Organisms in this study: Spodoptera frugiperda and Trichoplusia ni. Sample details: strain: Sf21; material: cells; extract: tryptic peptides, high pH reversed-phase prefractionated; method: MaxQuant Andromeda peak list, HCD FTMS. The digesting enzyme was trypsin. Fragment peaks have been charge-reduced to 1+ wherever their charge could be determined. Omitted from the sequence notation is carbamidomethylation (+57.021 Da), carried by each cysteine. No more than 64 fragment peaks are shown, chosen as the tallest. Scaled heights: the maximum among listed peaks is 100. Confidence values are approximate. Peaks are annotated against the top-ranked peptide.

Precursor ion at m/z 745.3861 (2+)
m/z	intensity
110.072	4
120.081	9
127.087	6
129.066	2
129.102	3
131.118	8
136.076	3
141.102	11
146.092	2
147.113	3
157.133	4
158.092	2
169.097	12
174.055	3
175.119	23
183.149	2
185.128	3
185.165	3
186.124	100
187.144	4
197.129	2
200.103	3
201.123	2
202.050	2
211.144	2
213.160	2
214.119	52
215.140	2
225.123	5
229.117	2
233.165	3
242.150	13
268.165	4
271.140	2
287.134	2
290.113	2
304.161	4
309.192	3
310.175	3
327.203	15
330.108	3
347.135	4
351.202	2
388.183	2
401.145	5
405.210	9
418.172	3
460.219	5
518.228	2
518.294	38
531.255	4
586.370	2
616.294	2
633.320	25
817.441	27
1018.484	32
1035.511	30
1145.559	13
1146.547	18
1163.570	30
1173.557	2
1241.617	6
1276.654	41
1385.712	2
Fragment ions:
175.119  y1
304.161  y2
405.210  y3
518.294  y4
633.320  y5
817.441  y7
1035.511  y8
1163.570  y9
1276.654  y10
214.119  b2
327.203  b3
158.092  y1-NH3
287.134  y2-NH3
388.183  y3-NH3
616.294  y5-NH3
1018.484  y8-NH3
1145.559  y9-H2O
1146.547  y9-NH3
309.192  b3-H2O
310.175  b3-NH3
186.124  a2
157.133  internal AI-CO
185.128  internal AI
185.165  internal VL-CO
187.144  internal LT-CO
197.129  internal LT-H2O
201.123  internal ID-CO
213.160  internal VL
215.140  internal LT
229.117  internal ID
242.150  internal LQ
290.113  internal W[Dioxidation]A
347.135  internal QW[Dioxidation]
418.172  internal QW[Dioxidation]A
460.219  internal LQW[Dioxidation]
518.228  internal W[Dioxidation]AID
531.255  internal LQW[Dioxidation]A
First choice: NVLQW[Dioxidation]AIDLTER
Probability correct: 0.90
Mods: dioxidation on W5
Monoisotopic mass: 1488.7573 Da
Matched intensity: 83%
Bonds covered: 9 of 11
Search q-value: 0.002
Residues the ladder does not order: N1-V2, A6-I7